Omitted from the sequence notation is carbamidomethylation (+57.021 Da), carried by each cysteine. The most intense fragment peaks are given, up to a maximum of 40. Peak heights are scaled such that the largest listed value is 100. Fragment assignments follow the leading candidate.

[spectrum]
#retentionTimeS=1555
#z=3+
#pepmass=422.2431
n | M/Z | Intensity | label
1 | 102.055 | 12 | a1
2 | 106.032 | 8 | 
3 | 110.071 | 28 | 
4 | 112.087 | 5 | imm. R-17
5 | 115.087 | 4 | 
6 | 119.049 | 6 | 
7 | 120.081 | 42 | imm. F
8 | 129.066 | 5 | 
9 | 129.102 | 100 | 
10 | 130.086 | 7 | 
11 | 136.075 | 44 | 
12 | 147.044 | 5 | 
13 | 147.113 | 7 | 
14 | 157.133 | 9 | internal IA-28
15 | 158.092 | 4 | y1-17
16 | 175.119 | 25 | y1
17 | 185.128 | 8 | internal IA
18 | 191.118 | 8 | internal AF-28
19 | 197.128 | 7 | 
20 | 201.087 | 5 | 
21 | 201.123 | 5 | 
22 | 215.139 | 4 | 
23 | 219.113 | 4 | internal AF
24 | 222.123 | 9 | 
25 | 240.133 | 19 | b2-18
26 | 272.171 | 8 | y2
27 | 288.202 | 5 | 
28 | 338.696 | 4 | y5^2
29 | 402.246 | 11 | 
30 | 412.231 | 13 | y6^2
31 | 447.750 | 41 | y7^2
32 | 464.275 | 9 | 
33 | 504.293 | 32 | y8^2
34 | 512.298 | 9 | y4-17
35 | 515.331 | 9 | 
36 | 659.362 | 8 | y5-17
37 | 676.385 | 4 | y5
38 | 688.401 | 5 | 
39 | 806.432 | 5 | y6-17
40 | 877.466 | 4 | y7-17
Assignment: EKIAFFTRPR (0.98)
Modified residues: none
Calculated monoisotopic mass: 1263.7088 Da
Precursor mass error: -1.0 ppm
Intensity explained: 48%
Backbone bonds with an ion: 6 of 9
Species: Homo sapiens
Precursor neutral mass: 1263.707 Da

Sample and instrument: The material is from Homo sapiens. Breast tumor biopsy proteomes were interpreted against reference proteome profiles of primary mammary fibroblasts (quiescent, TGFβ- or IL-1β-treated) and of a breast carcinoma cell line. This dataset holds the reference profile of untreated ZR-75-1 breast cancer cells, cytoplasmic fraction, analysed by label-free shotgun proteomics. Experimental condition: strain: ZR-75-1; material: cultured breast cancer cells; health: breast carcinoma cell line; method: label-free LC-MS/MS, Q Exactive. The protein sample was treated with trypsin for digestion. The spectra were recorded with HCD fragmentation.